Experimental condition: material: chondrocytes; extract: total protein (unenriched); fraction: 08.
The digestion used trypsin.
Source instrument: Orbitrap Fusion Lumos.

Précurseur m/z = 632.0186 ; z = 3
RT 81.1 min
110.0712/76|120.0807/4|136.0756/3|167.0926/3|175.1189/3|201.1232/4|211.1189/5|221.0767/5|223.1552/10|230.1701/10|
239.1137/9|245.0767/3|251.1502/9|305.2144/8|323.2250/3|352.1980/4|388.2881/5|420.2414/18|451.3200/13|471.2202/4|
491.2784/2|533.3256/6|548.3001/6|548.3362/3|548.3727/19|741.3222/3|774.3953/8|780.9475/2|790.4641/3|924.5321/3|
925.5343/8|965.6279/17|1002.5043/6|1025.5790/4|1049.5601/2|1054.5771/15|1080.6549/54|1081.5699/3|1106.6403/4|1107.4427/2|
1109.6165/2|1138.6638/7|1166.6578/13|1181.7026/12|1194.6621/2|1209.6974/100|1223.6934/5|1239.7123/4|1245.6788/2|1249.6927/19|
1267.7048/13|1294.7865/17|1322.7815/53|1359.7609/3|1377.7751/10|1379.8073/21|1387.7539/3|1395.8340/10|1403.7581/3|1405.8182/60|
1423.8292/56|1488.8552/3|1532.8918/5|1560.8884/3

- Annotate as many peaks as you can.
  y2 +SD 221.08 | y4 +HI 471.22 | b1 +[TMTpro]-D 420.24 | b2 +I 533.33 | b3 +K[TMTpro] 965.63 | b4 +D 1080.65 | b5 +E 1209.70 | b6 +I 1322.78 | b7 +T 1423.83 | b8 +H 1560.89 | b8++ 780.95 | b7-H2O 1405.82 | a5 1181.70 | a6 1294.79 | a7 1395.83 | a8 1532.89 | internal IS 201.12 | internal TH-CO 211.12 | internal HI-CO 223.16 | internal TH 239.11 | internal DE 245.08 | internal HI 251.15 | internal ITH 352.20 | internal K[TMTpro]D 548.34 | internal IK[TMTpro]DE 790.46 | Imm-H 110.07 | intact tag 305.21

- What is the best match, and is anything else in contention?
  [TMTpro]-DIK[TMTpro]DEITHISD
Assignment confidence: 0.99